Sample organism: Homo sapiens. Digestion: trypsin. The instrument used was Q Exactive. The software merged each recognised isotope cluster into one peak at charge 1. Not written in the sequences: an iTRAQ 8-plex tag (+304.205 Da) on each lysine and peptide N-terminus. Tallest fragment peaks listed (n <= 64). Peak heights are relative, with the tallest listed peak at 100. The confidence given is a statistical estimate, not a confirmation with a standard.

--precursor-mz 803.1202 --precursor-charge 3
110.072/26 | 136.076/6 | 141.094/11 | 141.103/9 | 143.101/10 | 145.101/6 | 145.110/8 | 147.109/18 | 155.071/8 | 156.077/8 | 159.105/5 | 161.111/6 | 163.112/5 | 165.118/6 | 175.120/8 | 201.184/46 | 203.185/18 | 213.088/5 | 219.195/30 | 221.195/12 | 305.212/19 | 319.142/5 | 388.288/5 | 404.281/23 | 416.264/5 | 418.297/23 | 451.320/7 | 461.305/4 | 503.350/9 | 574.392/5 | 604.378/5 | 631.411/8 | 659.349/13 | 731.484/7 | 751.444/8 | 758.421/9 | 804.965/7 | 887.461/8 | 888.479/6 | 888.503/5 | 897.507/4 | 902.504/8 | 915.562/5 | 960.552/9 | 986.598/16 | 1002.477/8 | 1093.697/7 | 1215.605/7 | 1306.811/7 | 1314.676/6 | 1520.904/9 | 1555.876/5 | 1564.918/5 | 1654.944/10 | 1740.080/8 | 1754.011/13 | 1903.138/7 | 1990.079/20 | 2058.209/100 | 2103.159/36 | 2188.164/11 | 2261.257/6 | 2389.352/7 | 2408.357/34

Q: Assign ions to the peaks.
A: 175.120: y1+ +R, 416.264: y4+ +ALG, 659.349: y7+ +GGE, 758.421: y8+ +V, 887.461: y9+ +E, 1002.477: y10+ +D, 1215.605: y12+ +NV, 1314.676: y13+ +V, 902.504: y15++ +GK, 1990.079: y16+ +W, 418.297: b1+ +L, 604.378: b2+ +W, 1093.697: b4+ +GK, 1306.811: b6+ +VN, 1520.904: b8+ +VD, 305.212: tag ion

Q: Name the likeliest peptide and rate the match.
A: LWGKVNVDEVGGEALGR, probability 99%

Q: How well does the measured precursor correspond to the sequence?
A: -3.9 ppm, based on a calculated m/z of 803.1233.